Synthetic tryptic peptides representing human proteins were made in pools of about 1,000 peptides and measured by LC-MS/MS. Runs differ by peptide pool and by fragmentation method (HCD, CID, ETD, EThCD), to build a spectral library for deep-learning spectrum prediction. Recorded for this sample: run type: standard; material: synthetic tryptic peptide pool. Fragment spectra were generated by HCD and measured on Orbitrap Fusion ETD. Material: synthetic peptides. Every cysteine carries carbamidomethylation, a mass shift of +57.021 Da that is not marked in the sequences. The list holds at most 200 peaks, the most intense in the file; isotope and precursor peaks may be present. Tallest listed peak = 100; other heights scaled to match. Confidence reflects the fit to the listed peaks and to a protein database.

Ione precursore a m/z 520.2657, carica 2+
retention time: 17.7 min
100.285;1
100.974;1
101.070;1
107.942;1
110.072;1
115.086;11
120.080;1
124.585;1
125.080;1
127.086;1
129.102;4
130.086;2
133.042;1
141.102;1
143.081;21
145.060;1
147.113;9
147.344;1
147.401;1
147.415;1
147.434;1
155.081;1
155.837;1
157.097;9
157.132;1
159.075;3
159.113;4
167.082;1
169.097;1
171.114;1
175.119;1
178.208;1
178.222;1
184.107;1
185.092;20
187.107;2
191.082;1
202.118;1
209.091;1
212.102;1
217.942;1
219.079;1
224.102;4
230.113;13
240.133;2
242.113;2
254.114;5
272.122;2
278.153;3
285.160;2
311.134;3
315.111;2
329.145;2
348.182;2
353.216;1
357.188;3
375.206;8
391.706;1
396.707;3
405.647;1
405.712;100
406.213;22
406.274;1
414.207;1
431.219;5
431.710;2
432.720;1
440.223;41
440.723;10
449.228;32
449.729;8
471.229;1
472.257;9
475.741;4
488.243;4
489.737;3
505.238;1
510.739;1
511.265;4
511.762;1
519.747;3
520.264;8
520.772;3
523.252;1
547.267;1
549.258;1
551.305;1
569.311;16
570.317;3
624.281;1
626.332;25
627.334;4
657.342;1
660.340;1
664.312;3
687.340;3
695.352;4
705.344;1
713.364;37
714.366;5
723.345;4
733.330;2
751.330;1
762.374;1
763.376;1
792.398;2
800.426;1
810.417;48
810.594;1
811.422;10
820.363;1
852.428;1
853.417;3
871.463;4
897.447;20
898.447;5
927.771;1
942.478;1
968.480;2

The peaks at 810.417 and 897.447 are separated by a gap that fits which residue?
It works out to 87.030, which fits serine (S) (residue mass 87.032).

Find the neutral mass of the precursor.
Subtract 1.00728 from the m/z and multiply the result by 2: 1038.517 Da.

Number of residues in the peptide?
It has 11 residues.

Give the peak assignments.
405.712 y8^2 | 810.417 y8 | 440.223 y9-H2O^2 | 713.364 y7 | 449.228 y9^2 | 626.332 y6 | 406.213 y8^2 iso1 | 143.081 b2 | 185.092 int(SP) | 897.447 y9 | 569.311 y5 | 230.113 b3 | 115.086 a2 | 811.422 y8 iso1 | 440.723 y9-H2O^2 iso1 | 472.257 y4 | 157.097 int(SP-CO) | 147.113 y1 | 375.206 y3 | 449.729 y9^2 iso1 | 520.264 precursor^2 | 254.114 int(SPS-H2O) | 714.366 y7 iso1 | 898.447 y9 iso1 | 627.334 y6 iso1 | 511.265 precursor-H2O^2 | 224.102 int(PSG-H2O) | 129.102 y1-H2O | 475.741 y10-H2O^2 | 695.352 y7-H2O | 159.075 int(AS) | 396.707 y8-H2O^2 | 520.772 precursor^2 iso1 | 357.188 y7^2 | 278.153 y2 | 570.317 y5 iso1 | 272.122 int(SPS) | 242.113 int(PSG) | 130.086 y1-NH3 | 348.182 y7-H2O^2 | 329.145 int(SPSG) | 285.160 y5^2 | 968.480 y10 | 167.082 int(SP-H2O) | 212.102 b3-H2O | 511.762 precursor-H2O^2 iso1 | 762.374 b9 | 155.081 int(GP) | 127.086 int(GP-CO) | 763.376 b9 iso1 | 202.118 a3 | 145.060 int(SG)

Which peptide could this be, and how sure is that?
AASPSGPPPMK
Confidence in the match: 0.99
Other candidates: none found

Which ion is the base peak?
m/z 405.712 is labelled y8^2, which refers to the last 8 residues (PSGPPPMK), charge 2+.